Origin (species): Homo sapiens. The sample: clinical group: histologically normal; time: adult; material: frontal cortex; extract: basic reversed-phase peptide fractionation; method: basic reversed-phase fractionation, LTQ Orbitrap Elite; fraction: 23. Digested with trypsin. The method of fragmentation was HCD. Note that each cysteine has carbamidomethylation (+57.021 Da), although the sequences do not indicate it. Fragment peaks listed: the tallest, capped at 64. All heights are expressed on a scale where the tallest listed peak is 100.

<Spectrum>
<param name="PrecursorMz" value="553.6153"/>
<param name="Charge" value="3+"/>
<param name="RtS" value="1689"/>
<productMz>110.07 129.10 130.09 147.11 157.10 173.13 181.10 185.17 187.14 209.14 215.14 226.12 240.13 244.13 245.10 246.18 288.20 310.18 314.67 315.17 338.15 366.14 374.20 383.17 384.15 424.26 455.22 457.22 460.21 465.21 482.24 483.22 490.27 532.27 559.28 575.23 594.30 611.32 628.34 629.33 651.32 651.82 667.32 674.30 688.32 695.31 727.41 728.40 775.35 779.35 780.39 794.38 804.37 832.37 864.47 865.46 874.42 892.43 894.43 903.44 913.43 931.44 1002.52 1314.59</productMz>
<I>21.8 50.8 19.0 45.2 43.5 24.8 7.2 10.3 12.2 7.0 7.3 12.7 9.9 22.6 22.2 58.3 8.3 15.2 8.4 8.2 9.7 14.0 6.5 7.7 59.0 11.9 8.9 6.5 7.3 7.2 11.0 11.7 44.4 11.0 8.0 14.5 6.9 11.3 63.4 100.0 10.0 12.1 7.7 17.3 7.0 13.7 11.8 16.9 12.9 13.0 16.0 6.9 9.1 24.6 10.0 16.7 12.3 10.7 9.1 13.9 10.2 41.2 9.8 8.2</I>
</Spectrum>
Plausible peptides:
#1 VGSLDNAHHVPGGGN[+0.9840]VK	99%
Modifications: deamidation on N15
Matched intensity: 55%
Cleavages seen: 12 of 16
Source protein: Microtubule-associated protein 2 (MAP2, P11137)
Position in protein: 1740-1756
Peak annotations: 629.33 -> y_7, 384.15 -> internal-PGGGN[+0.9840], 246.18 -> y_2, 129.10 -> a_2, 147.11 -> y_1, 157.10 -> b_2, 931.44 -> b_9, 244.13 -> b_3, 110.07 -> immonium H, 130.09 -> y_1-NH3, 728.40 -> y_8, 865.46 -> y_9, 780.39 -> y_16++, 903.44 -> a_9, 226.12 -> b_3-H2O, 651.82 -> y_13++, 483.22 -> internal-PGGGN[+0.9840]V, 532.27 -> y_6, 913.43 -> b_9-H2O, 1002.52 -> y_10, 315.17 -> y_7++, 460.21 -> internal-NAHH, 594.30 -> y_12++, 794.38 -> b_8, 374.20 -> internal-HHV, 457.22 -> b_9-H2O++